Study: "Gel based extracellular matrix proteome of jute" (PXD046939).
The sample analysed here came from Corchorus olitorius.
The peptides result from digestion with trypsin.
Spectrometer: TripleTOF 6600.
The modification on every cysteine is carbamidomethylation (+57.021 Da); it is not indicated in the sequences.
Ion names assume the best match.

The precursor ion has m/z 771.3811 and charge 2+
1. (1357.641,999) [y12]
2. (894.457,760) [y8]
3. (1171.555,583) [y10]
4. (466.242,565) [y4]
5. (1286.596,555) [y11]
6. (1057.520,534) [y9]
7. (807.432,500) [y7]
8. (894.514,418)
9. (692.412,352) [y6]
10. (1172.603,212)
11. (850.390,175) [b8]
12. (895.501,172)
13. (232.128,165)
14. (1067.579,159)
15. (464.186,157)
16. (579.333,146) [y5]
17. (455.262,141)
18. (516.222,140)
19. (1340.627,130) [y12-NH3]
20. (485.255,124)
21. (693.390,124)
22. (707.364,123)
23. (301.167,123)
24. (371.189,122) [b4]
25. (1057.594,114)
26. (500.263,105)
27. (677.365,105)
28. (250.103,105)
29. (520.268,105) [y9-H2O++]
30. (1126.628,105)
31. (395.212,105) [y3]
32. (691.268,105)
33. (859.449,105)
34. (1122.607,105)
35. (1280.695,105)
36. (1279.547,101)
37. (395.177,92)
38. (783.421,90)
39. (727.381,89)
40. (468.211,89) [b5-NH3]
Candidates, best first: {"AIADNYSDLIAYGR": "99%"}
Monoisotopic mass: 1540.7522 Da
Share of listed intensity explained: 63%
Backbone bonds with an ion: 10 of 13
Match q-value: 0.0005
Residues whose order the peaks leave open: A1-I2, Y12-R14